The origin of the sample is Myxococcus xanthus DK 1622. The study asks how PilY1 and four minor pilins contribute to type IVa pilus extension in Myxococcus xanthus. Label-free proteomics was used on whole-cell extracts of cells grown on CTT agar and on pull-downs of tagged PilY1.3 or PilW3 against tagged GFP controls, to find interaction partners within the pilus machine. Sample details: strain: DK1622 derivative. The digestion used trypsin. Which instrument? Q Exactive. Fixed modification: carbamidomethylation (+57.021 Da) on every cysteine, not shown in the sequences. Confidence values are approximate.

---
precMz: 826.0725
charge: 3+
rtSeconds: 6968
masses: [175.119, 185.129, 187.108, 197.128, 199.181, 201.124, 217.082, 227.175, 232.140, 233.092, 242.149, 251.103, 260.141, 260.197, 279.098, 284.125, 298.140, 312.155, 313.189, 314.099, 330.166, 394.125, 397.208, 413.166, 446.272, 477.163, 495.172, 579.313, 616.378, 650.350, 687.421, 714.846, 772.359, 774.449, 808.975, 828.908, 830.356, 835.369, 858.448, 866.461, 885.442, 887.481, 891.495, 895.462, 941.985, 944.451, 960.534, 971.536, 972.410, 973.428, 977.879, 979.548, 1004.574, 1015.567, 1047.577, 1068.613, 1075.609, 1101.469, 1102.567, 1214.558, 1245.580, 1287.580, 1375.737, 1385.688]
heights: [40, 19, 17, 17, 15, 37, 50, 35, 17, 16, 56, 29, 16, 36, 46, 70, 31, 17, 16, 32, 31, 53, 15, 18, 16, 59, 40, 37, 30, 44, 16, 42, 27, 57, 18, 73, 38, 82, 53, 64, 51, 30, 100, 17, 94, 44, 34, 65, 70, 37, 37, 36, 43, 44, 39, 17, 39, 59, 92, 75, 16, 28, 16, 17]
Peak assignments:
175.12	y1
232.14	y2
835.37	y8
1101.47	y10
1214.56	y11
714.85	y13 2+
772.36	y14 2+
828.91	y15 2+
885.44	y16 2+
941.99	y17 2+
279.10	b2
394.13	b3
495.17	b4
1375.74	b12
477.16	b4-H2O
251.10	a2
312.16	int LDT-H2O
330.17	int LDT
Top candidate: YDDTVLILDTILEHGMASQEGR
Confidence: likely, 80%
Could also be: YDDTVLILDTLLEHGMASQEGR [long shot, 20%]
Leucine and isoleucine cannot be told apart here.
Neutral mass: 2475.196 Da